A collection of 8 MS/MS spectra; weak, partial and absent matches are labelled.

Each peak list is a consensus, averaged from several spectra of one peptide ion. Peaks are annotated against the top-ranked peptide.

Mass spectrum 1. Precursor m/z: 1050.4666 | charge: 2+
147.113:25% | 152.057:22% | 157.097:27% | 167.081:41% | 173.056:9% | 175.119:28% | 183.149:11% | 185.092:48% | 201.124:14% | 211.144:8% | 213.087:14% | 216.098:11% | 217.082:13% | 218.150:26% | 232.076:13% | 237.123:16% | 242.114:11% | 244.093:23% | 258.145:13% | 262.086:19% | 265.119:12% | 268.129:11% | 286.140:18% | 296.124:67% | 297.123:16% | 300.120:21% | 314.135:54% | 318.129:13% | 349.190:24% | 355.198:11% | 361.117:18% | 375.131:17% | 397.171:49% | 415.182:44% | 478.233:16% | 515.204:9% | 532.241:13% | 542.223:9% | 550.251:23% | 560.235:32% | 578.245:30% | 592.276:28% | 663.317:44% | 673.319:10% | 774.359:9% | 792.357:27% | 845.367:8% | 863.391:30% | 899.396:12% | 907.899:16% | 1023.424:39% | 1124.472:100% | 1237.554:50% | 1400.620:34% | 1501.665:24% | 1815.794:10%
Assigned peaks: 147.11 [y1], 218.15 [y2], 349.19 [y3], 478.23 [y4], 592.28 [y5], 663.32 [y6], 792.36 [y7], 1023.42 [y9], 1124.47 [y10], 1400.62 [y12], 1501.67 [y13], 907.90 [y16^2+], 173.06 [b2], 286.14 [b3], 201.12 [y2-17], 899.40 [y16-17^2+], 268.13 [b3-18], 845.37 [b8-18], 258.15 [a3], 157.10 [internal PS-28], 167.08 [internal PS-18], 183.15 [internal LP-28], 185.09 [internal PS], 211.14 [internal LP], 216.10 [internal NE-28], 217.08 [internal SE], 232.08 [internal C(cam)A], 237.12 [internal TY-28], 244.09 [internal NE], 262.09 [internal TC(cam)], 265.12 [internal TY], 296.12 [internal PSE-18], 300.12 [internal SET-18], 314.14 [internal PSE], 318.13 [internal SET], 355.20 [internal GLPS], 361.12 [internal C(cam)AE], 375.13 [internal NEM], 415.18 [internal PSET], 578.25 [internal PSETY], 297.12 [internal PSE-18 M+1]
Best candidate: N(deam)GLPSETYITC(cam)AEANEMAK
P(correct): 99%
Modified residues: deamidation on N1 and carbamidomethylation on C11 | Explained intensity: 76% | Order not fixed by the main ion series: N1-G2, P4-E6, Y8-I9, C11-A12

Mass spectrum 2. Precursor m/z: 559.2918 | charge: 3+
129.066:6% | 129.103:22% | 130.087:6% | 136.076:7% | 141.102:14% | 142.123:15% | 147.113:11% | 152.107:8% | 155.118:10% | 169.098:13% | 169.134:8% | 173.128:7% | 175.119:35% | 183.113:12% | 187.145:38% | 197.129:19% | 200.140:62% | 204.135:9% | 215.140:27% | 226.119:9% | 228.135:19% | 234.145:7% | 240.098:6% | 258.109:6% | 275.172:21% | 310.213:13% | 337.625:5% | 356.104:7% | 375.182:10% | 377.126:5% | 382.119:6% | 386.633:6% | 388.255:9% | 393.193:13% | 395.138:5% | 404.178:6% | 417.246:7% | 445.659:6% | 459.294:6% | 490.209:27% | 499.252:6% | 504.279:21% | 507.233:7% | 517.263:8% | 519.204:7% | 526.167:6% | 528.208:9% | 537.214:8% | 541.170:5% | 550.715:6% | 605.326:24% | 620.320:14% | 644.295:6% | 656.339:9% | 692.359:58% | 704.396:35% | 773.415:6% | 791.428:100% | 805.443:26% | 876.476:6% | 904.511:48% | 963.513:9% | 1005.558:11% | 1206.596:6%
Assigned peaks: 175.12 [y1], 417.25 [y3], 504.28 [y4], 605.33 [y5], 692.36 [y6], 805.44 [y7], 876.48 [y8], 963.51 [y9], 1206.60 [y11], 228.14 [b2], 200.14 [a2]
Best candidate: NINKN(deam)QSALSTSIER
P(correct): 75%
Lower-ranked matches: NIN(deam)KNQSALSTSIER - 20%
These differ only in where the modification sits.

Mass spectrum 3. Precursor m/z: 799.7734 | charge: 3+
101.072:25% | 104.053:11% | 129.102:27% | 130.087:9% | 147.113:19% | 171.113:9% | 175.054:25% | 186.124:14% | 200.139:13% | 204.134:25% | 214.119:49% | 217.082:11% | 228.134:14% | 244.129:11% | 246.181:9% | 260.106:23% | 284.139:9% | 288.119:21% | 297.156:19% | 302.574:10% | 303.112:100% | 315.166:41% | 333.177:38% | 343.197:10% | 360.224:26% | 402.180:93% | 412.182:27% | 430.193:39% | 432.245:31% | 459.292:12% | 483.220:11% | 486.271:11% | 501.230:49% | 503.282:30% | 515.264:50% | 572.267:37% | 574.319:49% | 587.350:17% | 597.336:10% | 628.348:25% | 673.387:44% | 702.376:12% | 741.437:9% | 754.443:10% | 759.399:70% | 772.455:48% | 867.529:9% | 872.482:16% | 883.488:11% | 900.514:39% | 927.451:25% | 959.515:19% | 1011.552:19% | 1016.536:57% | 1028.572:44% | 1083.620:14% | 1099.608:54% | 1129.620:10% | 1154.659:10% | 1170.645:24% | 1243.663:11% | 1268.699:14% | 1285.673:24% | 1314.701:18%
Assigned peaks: 147.11 [y1], 246.18 [y2], 360.22 [y3], 459.29 [y4], 587.35 [y5], 702.38 [y6], 759.40 [y7], 872.48 [y8], 959.52 [y9], 1016.54 [y10], 1129.62 [y11], 1243.66 [y12], 1314.70 [y13], 1083.62 [b9], 1154.66 [b10], 1268.70 [b11], 129.10 [y1-18], 130.09 [y1-17], 343.20 [y3-17], 315.17 [internal GSLG], 101.07 [imm Q], 104.05 [imm M]
Best candidate: (ac)-MQ(deam)VILLDKVANLGSLGDQVNVK
P(correct): 99%
Modified residues: acetylation on the N-terminus and deamidation on Q2 | Explained intensity: 27% | Order not fixed by the main ion series: M1-V9

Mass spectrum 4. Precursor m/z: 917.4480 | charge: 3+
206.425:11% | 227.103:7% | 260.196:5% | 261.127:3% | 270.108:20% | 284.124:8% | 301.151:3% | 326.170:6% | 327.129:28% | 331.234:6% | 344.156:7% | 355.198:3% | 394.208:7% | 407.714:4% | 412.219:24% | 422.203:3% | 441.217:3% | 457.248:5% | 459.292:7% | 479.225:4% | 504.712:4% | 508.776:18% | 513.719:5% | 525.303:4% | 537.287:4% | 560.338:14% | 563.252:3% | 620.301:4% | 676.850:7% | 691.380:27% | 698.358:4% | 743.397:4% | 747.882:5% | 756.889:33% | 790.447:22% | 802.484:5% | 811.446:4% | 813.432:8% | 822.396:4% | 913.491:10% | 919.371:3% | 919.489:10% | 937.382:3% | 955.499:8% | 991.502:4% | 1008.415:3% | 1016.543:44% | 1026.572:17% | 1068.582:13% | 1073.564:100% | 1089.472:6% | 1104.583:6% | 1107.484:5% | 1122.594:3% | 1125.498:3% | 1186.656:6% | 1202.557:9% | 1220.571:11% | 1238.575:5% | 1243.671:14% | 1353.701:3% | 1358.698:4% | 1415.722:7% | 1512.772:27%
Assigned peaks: 260.20 [y2], 331.23 [y3], 459.29 [y4], 560.34 [y5], 691.38 [y6], 790.45 [y7], 919.49 [y8], 1016.54 [y9], 508.78 [y9^2+], 1073.56 [y10], 537.29 [y10^2+], 1186.66 [y11], 1243.67 [y12], 1358.70 [y13], 1415.72 [y14], 1512.77 [y15], 756.89 [y15^2+], 813.43 [y16^2+], 747.88 [y15-18^2+], 227.10 [internal PE], 270.11 [internal PGD], 284.12 [internal GPE], 301.15 [internal TQA], 326.17 [internal PEV], 327.13 [internal PGDG]
Best candidate: MSKN(deam)YH(ph)IAVLPGDGIGPEVMTQALK
P(correct): 99%
Modified residues: deamidation on N4 and phosphorylation on H6 | Explained intensity: 65% | Order not fixed by the main ion series: M1-V9, L24-K25

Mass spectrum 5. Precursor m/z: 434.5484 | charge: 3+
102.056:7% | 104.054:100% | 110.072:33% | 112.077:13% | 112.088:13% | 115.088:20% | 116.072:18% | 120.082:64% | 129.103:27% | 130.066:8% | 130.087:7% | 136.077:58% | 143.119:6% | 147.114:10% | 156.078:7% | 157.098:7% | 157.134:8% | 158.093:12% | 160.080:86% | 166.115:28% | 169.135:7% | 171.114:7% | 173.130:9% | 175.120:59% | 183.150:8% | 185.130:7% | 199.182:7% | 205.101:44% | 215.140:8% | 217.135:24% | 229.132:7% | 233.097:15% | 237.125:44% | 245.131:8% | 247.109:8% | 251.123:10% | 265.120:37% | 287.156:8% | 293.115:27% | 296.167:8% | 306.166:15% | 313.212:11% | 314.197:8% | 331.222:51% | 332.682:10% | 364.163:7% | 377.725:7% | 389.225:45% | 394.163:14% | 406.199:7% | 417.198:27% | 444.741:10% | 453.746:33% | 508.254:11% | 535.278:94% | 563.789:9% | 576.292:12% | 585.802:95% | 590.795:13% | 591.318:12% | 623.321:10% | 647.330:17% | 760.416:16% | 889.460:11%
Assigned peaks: 175.12 [y1], 331.22 [y2], 166.12 [y2^2+], 332.68 [y5^2+], 389.23 [y6^2+], 453.75 [y7^2+], 535.28 [y8^2+], 585.80 [y9^2+], 233.10 [b2], 158.09 [y1-17], 313.21 [y2-18], 314.20 [y2-17], 576.29 [y4-17], 647.33 [y5-17], 760.42 [y6-17], 889.46 [y7-17], 444.74 [y7-18^2+], 205.10 [a2], 157.13 [internal LA-28], 185.13 [internal LA], 237.13 [internal TY-28], 247.11 [internal TY-18], 265.12 [internal TY], 293.12 [internal YE], 394.16 [internal TYE], 406.20 [internal YEL], 102.06 [imm E], 104.05 [imm M], 112.09 [imm R-17], 120.08 [imm F], 136.08 [imm Y]
Best candidate: MTYELAFDRR
P(correct): 99%
Modified residues: none | Explained intensity: 68% | Order not fixed by the main ion series: A6-D8

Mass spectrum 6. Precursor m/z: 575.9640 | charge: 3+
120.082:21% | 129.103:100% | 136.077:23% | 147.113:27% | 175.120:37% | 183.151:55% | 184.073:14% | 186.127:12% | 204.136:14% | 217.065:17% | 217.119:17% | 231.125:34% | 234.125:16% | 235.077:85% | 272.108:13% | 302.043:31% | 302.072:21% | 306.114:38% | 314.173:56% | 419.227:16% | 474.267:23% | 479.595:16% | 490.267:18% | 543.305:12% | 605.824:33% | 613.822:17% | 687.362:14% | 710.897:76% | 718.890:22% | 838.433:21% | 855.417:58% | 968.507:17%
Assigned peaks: 147.11 [y1], 204.14 [y2], 419.23 [y5], 490.27 [y6], 855.42 [y9], 605.82 [y13^2+], 710.90 [y15^2+], 474.27 [y15^3+], 235.08 [b2], 306.11 [b3], 129.10 [y1-18], 186.13 [y2-18], 217.07 [b2-18]
Best candidate: M(ox)SAPIGGKLPMHASGAGK
P(correct): 99%
Modified residues: oxidation on M1 | Explained intensity: 53% | Order not fixed by the main ion series: M1-S2, P4-I5, G6-L9, P10-H12, S14-A16

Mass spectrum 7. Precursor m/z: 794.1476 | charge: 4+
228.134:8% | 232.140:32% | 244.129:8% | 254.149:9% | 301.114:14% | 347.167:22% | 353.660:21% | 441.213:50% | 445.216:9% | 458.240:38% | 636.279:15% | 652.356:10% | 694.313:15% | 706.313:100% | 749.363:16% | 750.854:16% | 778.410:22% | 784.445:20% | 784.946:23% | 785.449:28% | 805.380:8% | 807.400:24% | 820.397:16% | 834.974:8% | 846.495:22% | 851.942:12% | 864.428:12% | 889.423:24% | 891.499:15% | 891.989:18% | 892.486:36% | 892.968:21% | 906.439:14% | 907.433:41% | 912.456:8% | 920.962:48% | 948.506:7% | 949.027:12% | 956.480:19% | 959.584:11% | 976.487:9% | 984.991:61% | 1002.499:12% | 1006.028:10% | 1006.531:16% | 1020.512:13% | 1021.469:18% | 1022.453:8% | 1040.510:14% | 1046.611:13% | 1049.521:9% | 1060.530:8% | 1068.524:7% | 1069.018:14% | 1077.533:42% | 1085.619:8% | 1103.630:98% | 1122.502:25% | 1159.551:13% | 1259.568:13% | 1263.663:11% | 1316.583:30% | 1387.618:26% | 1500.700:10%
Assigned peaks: 232.14 [y2], 347.17 [y3], 706.31 [y6], 353.66 [y6^2+], 805.38 [y7], 906.44 [y8], 1122.50 [y10], 1259.57 [y11], 1316.58 [y12], 1387.62 [y13], 694.31 [y13^2+], 1500.70 [y14], 750.85 [y14^2+], 807.40 [y15^2+], 920.96 [y18^2+], 956.48 [y19^2+], 984.99 [y20^2+], 244.13 [b2], 636.28 [b5], 749.36 [b6], 820.40 [b7], 907.43 [b8], 1020.51 [b9], 1077.53 [b10], 912.46 [y18-17^2+], 976.49 [y20-17^2+], 1040.51 [y21-17^2+], 1069.02 [y22-17^2+], 889.42 [b8-18], 445.22 [b8-18^2+], 1002.50 [b9-18], 228.13 [internal GGL]
Best candidate: N(deam)KFNMLASIGQGAGGLLLAGHTDTVPFDDGR
P(correct): 85%
Lower-ranked matches: NKFN(deam)MLASIGQGAGGLLLAGHTDTVPFDDGR - 15%
These differ only in where the modification sits.
Modified residues: deamidation on N1 | Explained intensity: 55% | Order not fixed by the main ion series: N1-K2, F3-M5, G14-L16, T22-D23, P26-D28, G30-R31

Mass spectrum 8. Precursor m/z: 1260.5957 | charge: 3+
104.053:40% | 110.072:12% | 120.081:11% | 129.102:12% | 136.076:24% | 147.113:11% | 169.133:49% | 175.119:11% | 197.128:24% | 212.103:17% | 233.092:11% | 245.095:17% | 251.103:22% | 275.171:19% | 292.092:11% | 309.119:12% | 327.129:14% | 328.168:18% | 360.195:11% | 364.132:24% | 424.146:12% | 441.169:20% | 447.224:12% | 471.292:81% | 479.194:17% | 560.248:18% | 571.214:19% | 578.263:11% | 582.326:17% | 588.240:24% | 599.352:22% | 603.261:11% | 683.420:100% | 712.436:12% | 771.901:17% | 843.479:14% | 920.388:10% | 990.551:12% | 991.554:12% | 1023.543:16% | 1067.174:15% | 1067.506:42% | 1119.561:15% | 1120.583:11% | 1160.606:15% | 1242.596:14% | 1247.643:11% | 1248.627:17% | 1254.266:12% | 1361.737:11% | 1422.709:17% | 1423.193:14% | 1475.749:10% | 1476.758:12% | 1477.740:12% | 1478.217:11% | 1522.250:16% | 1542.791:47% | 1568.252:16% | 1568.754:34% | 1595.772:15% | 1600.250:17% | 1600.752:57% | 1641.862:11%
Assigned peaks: 175.12 [y1], 360.20 [y3], 683.42 [y6], 1160.61 [y10], 1542.79 [y14], 771.90 [y14^2+], 1641.86 [y15], 1023.54 [y19^2+], 1422.71 [y26^2+], 212.10 [b2], 327.13 [b3], 1478.22 [y27-18^2+], 309.12 [b3-18], 424.15 [b4-18], 571.21 [b5-18], 110.07 [imm H], 120.08 [imm F], 1423.19 [y26^2+ M+1]
Best candidate: NPDN(deam)FFAEN(deam)EQAAFHPGHIVPGLDFTNDPLLQGR
P(correct): 50%
Lower-ranked matches: NPDNFFAEN(deam)EQ(deam)AAFHPGHIVPGLDFTNDPLLQGR - 35%
These differ only in where the modification sits.

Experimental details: The analysed material came from Escherichia coli. Method used for fragmentation: HCD.